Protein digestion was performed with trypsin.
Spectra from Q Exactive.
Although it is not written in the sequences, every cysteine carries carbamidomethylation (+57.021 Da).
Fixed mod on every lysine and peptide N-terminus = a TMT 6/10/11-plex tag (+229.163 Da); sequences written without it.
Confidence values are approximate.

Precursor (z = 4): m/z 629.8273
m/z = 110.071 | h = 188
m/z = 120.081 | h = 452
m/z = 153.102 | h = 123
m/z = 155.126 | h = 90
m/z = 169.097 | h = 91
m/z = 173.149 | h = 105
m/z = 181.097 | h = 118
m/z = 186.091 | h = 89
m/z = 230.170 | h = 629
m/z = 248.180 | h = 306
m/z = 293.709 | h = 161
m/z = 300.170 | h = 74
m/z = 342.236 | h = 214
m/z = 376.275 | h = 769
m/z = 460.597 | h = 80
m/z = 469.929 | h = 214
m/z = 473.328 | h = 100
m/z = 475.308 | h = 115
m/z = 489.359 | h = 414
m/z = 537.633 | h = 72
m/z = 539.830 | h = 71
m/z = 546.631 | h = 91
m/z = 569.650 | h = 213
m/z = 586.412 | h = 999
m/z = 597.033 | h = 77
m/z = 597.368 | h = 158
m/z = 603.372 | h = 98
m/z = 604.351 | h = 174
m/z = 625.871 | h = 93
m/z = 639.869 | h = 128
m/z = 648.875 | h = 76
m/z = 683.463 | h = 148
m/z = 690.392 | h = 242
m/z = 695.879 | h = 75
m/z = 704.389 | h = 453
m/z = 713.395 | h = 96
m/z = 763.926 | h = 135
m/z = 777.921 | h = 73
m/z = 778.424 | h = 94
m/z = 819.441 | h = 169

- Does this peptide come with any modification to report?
  Yes, it has phosphorylation on S4 and phosphorylation on T10.

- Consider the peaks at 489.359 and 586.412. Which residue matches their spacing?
  Subtraction gives 97.053, which matches the residue mass of proline (P) (97.053).

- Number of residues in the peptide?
  The peptide is 14 residues long.

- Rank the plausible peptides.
  * RKHS[Phospho]EEAEFT[Phospho]PPLK (prob. 0.99)

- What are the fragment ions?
  H immonium at 110.071; F immonium at 120.081; cleaved tag at 230.170; y3++ at 293.709; y4++ at 342.236; y1 at 376.275; b4-H3PO4++ at 475.308; y2 at 489.359; b5-H3PO4++ at 539.830; y3 at 586.412; b6-H3PO4++ at 604.351; b7-H3PO4++ at 639.869; y4 at 683.463; b8-H3PO4++ at 704.389; b9-H3PO4++ at 777.921; b9-H3PO4++ 13C at 778.424